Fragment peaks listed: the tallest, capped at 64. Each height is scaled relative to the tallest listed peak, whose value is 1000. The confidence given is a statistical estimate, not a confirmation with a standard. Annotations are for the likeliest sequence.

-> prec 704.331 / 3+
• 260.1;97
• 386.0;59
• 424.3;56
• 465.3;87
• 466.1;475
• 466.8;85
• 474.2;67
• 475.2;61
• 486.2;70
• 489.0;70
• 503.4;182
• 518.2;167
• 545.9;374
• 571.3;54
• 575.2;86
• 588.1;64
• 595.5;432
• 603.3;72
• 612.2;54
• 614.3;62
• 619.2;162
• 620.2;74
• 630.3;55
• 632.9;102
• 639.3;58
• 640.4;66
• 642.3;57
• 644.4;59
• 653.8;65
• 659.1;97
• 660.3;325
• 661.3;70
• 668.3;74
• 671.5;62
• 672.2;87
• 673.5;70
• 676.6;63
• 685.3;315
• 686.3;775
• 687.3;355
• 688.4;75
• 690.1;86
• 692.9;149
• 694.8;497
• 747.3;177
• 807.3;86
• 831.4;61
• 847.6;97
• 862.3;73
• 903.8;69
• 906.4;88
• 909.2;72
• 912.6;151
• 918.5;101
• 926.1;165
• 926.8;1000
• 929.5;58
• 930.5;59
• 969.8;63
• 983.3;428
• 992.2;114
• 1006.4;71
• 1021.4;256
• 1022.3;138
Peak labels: 847.6 is y7, 424.3 is y7^2+, 545.9 is y9^2+, 603.3 is y10^2+, 747.3 is y13^2+, 912.6 is y16^2+, 619.2 is b5, 807.3 is b7, 906.4 is b8, 1021.4 is b9, 632.9 is b11^2+, 575.2 is b15^3+, 926.8 is b16^2+, 983.3 is b17^2+, 614.3 is y5-H2O, 486.2 is b4-H2O, 260.1 is y2 or a2, 620.2 is b5 13C, 1022.3 is b9 13C
Hits:
  MRESDSTVDNESQRSELK: secure, 99%
Mods: none; Elemental formula: C82H139N27O36S; Calculated mass: 2109.9597 Da; Cleavages seen: 9 of 17; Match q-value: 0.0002; Protein: RNA polymerase sigma factor RpoD (rpoD, A0A1E7YWU9); Location: 1-18; Taxon: Acidithiobacillus caldus; Observed mass: 2109.971 Da; Stretches of unproven order: M1-R2, E3-D5, S6-T7, N10-E11, S12-S15

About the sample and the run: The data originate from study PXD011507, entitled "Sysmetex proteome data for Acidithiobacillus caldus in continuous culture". The sample was taken from Acidithiobacillus caldus. The sample: strain: DSM 8584; genome: GCF_000175575.2; setting: axenic continuous culture, 38 °C; medium: Mackintosh basal salt medium with 5 mM potassium tetrathionate, pH 2.0. Protease for the digest: trypsin. The peptide ions were fragmented by CID; the mass spectrometer was LTQ Orbitrap Elite. The fragment scans are low resolution (about ±0.5 m/z).